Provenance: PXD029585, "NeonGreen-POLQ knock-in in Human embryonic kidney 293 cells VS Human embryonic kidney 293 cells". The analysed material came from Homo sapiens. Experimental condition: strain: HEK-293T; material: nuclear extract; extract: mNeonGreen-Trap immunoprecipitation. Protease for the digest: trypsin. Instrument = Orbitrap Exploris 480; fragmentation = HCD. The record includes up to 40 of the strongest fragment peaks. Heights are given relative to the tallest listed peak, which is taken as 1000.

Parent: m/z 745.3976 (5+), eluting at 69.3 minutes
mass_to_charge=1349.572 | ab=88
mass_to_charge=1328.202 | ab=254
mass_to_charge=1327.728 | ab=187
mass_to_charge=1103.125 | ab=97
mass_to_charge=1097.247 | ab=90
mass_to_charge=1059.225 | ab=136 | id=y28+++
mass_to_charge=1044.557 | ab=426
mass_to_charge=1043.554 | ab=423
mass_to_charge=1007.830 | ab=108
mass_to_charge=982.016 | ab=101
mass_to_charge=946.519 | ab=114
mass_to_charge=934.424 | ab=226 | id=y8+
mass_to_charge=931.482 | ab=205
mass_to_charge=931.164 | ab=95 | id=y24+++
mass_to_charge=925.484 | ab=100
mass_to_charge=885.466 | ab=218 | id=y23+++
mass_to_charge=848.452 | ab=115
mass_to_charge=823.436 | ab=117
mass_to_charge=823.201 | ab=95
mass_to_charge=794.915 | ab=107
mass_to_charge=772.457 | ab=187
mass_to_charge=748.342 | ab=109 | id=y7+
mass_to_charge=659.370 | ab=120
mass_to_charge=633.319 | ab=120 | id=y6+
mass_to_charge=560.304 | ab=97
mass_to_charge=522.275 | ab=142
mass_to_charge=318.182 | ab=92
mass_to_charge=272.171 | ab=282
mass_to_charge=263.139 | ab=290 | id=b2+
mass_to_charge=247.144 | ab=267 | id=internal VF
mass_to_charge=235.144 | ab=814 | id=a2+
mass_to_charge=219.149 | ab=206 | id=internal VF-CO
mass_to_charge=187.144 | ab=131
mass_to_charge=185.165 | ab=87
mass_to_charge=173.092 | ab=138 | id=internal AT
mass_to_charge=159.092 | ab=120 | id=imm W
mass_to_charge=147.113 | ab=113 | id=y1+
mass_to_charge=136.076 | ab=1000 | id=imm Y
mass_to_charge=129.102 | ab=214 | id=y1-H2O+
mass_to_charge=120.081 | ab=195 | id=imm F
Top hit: YVATLGVEVHPLVFHTNRGPIKFNVWDTAGQEK
Assignment confidence: very likely
Modifications: none
Molecular formula: C172H260N46O47
Theoretical neutral mass: 3721.9369 Da
Mass error: +3.9 ppm
Matched intensity: 53%
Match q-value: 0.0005
From protein: GTP-binding nuclear protein Ran (RAN, P62826)
Protein positions: 39-71
Precursor neutral mass: 3721.952 Da